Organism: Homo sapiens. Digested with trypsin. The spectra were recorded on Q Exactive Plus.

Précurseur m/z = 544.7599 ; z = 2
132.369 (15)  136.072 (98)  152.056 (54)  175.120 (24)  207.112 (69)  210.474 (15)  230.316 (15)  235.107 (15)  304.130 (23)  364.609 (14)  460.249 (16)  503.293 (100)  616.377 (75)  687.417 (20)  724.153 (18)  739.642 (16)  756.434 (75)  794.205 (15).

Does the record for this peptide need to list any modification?
Reportable modification: yes; phosphorylation on S3.

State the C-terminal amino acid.
Arginine, symbol R.

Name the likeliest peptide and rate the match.
AYS[Phospho]ALSQIR 0.99

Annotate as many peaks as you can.
| m/z | ion |
|---|---|
| 175.120 | y1+ |
| 207.112 | a2+ |
| 235.107 | b2+ |
| 304.130 | b3-H3PO4+ |
| 460.249 | y8-H3PO4++ |
| 503.293 | y4+ |
| 616.377 | y5+ |
| 687.417 | y6+ |
| 756.434 | y7-H3PO4+ |